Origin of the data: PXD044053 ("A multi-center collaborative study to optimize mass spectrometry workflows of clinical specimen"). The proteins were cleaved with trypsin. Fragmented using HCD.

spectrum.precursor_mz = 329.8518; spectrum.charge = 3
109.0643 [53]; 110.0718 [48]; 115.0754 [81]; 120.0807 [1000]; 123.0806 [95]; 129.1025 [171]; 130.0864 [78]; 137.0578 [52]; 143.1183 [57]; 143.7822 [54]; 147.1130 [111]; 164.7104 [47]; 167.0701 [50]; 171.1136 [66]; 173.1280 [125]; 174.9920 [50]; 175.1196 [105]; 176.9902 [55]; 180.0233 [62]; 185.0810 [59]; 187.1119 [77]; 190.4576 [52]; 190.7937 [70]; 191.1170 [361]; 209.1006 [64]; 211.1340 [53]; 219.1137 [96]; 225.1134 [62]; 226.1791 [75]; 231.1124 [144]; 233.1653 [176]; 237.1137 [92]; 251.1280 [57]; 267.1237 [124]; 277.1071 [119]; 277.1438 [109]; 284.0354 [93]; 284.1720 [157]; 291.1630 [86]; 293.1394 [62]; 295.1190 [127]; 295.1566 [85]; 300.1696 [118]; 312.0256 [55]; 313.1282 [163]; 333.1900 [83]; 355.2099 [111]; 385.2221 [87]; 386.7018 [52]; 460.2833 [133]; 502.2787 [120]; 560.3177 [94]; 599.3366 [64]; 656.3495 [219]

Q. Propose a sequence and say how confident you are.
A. {"AFLGPFAHK": "99%"}

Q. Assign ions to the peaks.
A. y1 (147.11) | y2 (284.17) | y3 (355.21) | y4 (502.28) | y5 (599.34) | y5^2 (300.17) | y6 (656.35) | y7^2 (385.22) | b2 (219.11) | y1-H2O (129.10) | y1-NH3 (130.09) | a2 (191.12) | LG-CO internal (143.12) | LG internal (171.11) | H immonium (110.07) | F immonium (120.08)

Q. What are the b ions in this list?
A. b2.